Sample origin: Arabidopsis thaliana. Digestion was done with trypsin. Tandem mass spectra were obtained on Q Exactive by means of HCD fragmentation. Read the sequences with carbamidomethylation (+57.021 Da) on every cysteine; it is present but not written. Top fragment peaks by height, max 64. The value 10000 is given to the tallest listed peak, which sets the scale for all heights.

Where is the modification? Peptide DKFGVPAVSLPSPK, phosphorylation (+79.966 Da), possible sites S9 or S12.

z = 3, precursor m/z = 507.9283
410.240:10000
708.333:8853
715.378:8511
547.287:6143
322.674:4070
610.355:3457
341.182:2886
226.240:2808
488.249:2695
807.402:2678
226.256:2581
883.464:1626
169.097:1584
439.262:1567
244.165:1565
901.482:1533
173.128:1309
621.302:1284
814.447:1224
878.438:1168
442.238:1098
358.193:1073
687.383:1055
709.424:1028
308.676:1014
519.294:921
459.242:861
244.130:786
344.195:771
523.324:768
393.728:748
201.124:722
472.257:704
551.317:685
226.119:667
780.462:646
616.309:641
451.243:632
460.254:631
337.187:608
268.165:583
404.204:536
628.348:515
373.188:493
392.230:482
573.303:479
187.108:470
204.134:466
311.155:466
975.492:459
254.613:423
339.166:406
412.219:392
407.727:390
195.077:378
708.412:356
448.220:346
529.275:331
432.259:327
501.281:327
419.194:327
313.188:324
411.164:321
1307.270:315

The site is S12, that is, DKFGVPAVSLPS(+79.97)PK. Looking at b9(2+) at 451.243, y5 at 621.302 and b9 at 901.482, the match is with S12, not with S9.

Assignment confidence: high
Fragment ions: int PA (169.10), int SL-CO (173.13), int VS (187.11), int SL (201.12), b2-H2O (226.12), b2 (244.13), y2 (244.17), y4(2+) (254.61), int VPA (268.17), y5(2+) (311.16), y3-H3PO4 (313.19), b6(2+) (322.67), b7(2+) (358.19), b3-H2O (373.19), y7(2+) (404.20), b8(2+) (407.73), y4-H3PO4 (410.24), y3 (411.16), int KFGV (432.26), y9-H3PO4(2+) (439.26), b9-H2O(2+) (442.24), b4 (448.22), b9(2+) (451.24), y9(2+) (488.25), a5 (519.29), y5-H3PO4 (523.32), b5-H2O (529.28), b5 (547.29), y6-H3PO4 (610.36), y5 (621.30), a7 (687.38), y6 (708.33), y7-H3PO4 (709.42), b7 (715.38), y8-H3PO4 (780.46), y7 (807.40), b8 (814.45), y8 (878.44), b9-H2O (883.46), b9 (901.48), y9 (975.49)